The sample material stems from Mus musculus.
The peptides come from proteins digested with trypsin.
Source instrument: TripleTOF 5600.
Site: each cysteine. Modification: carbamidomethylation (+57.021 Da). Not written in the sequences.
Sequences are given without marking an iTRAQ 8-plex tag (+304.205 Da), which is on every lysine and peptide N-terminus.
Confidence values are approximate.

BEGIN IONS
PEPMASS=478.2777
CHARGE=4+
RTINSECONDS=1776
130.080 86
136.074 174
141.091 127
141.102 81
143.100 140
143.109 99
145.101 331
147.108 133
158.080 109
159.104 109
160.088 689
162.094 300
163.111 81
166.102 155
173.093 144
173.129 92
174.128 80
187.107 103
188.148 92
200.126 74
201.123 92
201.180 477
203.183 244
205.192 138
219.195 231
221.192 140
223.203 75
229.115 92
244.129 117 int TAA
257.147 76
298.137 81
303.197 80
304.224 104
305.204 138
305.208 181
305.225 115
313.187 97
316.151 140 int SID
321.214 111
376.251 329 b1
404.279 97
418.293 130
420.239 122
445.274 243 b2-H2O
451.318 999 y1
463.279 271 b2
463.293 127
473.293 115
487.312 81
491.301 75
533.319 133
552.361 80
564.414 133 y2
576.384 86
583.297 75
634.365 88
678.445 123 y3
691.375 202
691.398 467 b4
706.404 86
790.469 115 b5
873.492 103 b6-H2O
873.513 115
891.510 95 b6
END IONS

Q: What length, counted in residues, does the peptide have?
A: 13 residues.

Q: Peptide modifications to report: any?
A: No, nothing to report.

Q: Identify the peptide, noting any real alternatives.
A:
- ASIDVTAAAQNIK 0.90

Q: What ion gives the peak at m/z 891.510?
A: The m/z 891.510 peak is b6, meaning the first 6 residues (ASIDVT), charge 1+.

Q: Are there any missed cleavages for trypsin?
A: It has none.

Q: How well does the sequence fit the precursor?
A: Calculated m/z 478.2846 implies an error of -14.5 ppm.